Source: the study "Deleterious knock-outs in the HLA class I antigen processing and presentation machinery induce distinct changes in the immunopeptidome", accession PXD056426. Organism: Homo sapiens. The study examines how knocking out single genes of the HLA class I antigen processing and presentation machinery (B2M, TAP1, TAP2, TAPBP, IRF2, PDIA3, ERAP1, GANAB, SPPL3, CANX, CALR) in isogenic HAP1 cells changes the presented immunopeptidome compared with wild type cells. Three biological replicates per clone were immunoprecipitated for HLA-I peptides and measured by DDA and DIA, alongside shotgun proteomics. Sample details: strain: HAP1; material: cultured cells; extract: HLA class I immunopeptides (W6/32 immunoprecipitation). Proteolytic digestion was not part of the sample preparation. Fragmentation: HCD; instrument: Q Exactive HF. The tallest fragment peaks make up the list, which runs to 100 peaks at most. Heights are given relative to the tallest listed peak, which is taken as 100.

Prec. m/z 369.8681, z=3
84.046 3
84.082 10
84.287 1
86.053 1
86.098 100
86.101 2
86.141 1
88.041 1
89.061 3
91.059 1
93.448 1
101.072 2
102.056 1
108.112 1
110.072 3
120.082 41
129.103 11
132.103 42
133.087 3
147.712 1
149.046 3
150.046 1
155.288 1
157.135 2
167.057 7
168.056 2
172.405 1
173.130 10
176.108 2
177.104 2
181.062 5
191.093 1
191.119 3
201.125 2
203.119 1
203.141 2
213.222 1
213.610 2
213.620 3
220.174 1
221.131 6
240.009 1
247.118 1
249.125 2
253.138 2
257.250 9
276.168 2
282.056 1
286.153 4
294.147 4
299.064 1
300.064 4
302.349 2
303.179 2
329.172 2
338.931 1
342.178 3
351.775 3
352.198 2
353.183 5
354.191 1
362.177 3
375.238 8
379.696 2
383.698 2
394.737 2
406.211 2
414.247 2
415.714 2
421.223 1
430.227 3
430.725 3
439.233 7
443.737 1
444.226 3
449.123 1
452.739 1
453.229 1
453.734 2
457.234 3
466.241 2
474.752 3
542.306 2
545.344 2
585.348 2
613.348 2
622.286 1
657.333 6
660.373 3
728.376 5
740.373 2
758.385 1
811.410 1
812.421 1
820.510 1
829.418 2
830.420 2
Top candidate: REKQDTFAL [0.99]
Mass error: +9.4 ppm
Cleavages seen: 7 of 8
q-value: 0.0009
Taxon: Homo sapiens
Measured neutral mass: 1106.582 Da
Ion assignments:
- 84.046: E-H2O immonium
- 84.082: K-NH3 immonium
- 86.098: L/I immonium
- 88.041: D immonium
- 101.072: Q immonium
- 102.056: E immonium
- 120.082: F immonium
- 132.103: y1
- 203.141: y2
- 221.131: int. TF-CO
- 249.125: int. TF
- 286.153: b2
- 329.172: b5^2+
- 379.696: b6^2+
- 414.247: b3
- 444.226: b7-H2O^2+
- 453.229: b7^2+
- 542.306: b4
- 657.333: b5
- 740.373: b6-H2O
- 758.385: b6